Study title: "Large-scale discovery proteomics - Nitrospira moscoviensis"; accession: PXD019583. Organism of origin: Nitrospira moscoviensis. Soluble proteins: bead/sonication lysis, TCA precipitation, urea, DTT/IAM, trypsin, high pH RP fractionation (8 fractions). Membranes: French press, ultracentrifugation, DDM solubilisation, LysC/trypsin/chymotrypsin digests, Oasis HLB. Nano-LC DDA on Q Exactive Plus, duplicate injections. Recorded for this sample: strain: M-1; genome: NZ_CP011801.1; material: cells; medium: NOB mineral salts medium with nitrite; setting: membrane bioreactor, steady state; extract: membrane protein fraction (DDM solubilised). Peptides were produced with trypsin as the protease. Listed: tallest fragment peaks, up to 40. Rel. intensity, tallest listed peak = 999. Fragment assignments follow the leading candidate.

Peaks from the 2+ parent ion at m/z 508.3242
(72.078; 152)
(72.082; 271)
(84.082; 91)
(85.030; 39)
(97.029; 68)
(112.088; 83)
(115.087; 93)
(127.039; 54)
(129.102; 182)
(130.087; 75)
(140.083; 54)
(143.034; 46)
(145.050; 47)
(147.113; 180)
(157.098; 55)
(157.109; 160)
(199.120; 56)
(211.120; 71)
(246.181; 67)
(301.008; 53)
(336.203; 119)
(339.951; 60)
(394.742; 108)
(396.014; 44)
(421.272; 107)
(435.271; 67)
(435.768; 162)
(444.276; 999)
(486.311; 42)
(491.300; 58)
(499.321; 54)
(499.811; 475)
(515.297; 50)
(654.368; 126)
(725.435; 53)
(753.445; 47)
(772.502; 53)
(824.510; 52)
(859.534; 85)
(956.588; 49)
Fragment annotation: 147.113 = y1 +K, 246.181 = y2 +V, 772.502 = y7, 859.534 = y8 +S, 515.297 = b5, 336.203 = b6(2+) +R, 435.271 = b8(2+) +VV, 129.102 = y1-H2O, 130.087 = y1-NH3, 421.272 = y8-H2O(2+), 654.368 = b6-NH3, 753.445 = b7-NH3, 499.321 = precursor-H2O(2+), 499.811 = precursor-NH3(2+), 72.082 = imm V, 84.082 = imm K-NH3, 112.088 = imm R-NH3
Candidates:
1) RSTVARVVK, probability 99%
PTMs: none; Elemental formula: C43H82N16O12; Calculated monoisotopic mass: 1014.6298 Da; Error: +4.0 ppm; Explained intensity: 45%; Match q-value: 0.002; Source protein: ATP synthase subunit alpha (atpA, A0A0K2G725); Protein positions: 202-210; Organism: Nitrospira moscoviensis; Order taken from the database: T3-A5